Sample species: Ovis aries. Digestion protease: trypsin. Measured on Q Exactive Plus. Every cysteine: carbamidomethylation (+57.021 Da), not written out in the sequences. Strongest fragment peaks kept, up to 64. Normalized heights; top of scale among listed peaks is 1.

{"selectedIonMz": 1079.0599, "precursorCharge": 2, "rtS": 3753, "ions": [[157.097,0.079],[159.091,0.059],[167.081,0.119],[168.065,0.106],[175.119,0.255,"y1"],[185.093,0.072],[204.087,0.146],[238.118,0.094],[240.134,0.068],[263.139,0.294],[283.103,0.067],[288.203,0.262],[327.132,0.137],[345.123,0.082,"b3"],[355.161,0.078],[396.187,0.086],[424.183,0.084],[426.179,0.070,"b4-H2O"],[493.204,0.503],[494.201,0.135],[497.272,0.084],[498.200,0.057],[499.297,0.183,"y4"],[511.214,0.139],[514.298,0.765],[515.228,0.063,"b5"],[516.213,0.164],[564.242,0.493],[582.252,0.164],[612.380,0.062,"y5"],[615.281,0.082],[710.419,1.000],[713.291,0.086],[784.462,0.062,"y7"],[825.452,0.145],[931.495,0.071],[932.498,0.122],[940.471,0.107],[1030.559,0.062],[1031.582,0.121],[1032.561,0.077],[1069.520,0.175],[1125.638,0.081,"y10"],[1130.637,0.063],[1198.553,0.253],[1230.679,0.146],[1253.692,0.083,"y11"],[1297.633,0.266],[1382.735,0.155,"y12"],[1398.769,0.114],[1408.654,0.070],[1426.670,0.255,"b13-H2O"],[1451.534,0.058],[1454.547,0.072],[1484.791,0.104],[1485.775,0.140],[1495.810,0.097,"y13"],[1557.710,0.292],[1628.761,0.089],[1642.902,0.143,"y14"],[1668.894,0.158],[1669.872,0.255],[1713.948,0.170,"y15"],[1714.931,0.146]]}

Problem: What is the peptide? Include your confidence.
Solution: CPSVAFIEQNQVATLPVQR (0.99)

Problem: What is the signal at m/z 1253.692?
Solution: m/z 1253.692 represents y11, namely the last 11 residues (QNQVATLPVQR), charge 1+.

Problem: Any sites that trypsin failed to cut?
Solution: Missed sites: 0.

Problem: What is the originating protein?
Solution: Heat shock protein beta-9 (JEQ12_002744, A0A6P7EJ40), residues 18 to 36.

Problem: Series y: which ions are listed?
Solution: y1, y4, y5, y7, y10, y11, y12, y13, y14 and y15.